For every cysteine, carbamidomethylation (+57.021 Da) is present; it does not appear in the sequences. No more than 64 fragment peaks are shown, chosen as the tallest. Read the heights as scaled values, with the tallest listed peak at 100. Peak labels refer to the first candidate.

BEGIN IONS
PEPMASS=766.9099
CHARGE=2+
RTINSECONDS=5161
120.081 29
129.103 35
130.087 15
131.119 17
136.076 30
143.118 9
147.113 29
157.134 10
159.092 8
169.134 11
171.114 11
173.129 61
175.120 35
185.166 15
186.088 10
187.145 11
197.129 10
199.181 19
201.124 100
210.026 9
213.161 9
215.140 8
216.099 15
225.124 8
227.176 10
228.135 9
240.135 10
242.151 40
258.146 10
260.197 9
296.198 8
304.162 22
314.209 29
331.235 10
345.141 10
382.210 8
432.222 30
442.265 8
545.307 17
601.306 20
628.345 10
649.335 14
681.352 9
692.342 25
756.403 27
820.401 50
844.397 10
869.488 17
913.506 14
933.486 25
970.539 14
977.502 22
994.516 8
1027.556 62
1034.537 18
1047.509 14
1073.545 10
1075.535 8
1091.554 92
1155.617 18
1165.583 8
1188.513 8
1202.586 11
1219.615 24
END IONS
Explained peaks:
173.129 a2
175.120 y1
186.088 internal QG
187.145 internal TI-CO
197.129 internal TI-H2O
199.181 internal LL-CO
201.124 b2
215.140 internal TI
227.176 internal LL
242.151 internal LQ
296.198 b3-H2O
304.162 y2
314.209 b3
432.222 y3
442.265 b4
545.307 y4
601.306 y10-H2O++
628.345 y5-CH4SO
692.342 y5
756.403 y6-CH4SO
820.401 y6
869.488 y7-CH4SO
933.486 y7
970.539 y8-CH4SO
1027.556 y9-CH4SO
1034.537 y8
1073.545 y9-H2O
1091.554 y9
1155.617 y10-CH4SO
1202.586 y10-NH3
1219.615 y10
Sequences that fit:
- SLLQGTIQM[+15.9949]IQER 0.99
Mods: oxidation on M9
Error: +1.6 ppm
Explained intensity: 66%
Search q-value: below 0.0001
Protein's organism: Homo sapiens
Stretches of unproven order: S1-L2

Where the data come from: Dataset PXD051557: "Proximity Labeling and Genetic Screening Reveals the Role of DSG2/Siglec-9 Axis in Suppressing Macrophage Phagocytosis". Source species: Homo sapiens. The study seeks cell-surface ligands of the immunosuppressive receptor Siglec-9 on A375 melanoma cells by APEX2 proximity labeling with a dimeric Siglec-9–APEX2–Fc bait, compared with a sialic acid-binding-deficient mutant bait, followed by streptavidin enrichment and label-free proteomics. Hits were cross-checked with CRISPR knockout screening, identifying DSG2 as a key ligand. The sample: strain: A375 melanoma cell line; material: cells; extract: streptavidin enrichment of biotinylated proteins. The sample was digested using trypsin. Fragment spectra were generated by HCD and measured on Q Exactive.